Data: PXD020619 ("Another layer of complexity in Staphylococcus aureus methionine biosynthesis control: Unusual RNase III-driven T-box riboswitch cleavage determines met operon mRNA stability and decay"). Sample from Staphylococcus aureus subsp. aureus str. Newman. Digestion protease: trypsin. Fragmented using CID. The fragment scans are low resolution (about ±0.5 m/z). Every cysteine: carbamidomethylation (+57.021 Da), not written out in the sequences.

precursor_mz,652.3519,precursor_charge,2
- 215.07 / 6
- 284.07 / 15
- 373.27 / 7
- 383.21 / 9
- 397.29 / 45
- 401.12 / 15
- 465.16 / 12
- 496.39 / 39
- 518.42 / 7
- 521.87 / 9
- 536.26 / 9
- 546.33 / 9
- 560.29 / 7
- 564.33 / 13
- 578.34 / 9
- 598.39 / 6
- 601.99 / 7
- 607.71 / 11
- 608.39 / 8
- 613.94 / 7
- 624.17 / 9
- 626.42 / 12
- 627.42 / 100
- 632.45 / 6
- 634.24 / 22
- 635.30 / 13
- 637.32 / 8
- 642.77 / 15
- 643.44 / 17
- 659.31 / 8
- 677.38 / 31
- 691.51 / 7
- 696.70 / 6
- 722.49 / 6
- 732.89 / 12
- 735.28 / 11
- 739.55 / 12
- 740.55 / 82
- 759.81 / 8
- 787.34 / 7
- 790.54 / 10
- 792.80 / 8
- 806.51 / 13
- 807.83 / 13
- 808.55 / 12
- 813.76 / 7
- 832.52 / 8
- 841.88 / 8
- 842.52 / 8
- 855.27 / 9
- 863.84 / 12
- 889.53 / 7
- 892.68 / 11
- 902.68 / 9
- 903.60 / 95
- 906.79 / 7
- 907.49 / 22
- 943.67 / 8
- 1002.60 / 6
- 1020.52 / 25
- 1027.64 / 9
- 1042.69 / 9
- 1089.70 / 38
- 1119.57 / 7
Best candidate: VDGEYIMVLVR(+10.01) - 0.99
Mass error: +0.9 ppm; Bond coverage: 8 of 10; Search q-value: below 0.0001; Neutral mass: 1302.689 Da; Order not shown by the fragments: V1-D2, G3-E4
Assigned peaks:
ion	m/z
b2	215.07
a4	373.27
b4-H2O	383.21
y3	397.29
b4	401.12
y4	496.39
a5 or y9-H2O 2+	536.26
b5-H2O	546.33
b5	564.33
y5	627.42
parent-H2O 2+	643.44
b6-H2O	659.31
b6	677.38
y6-H2O	722.49
y6	740.55
b7	808.55
b8-H2O	889.53
y7	903.60
b8	907.49
b9-H2O	1002.60
b9	1020.52
y9	1089.70
b10	1119.57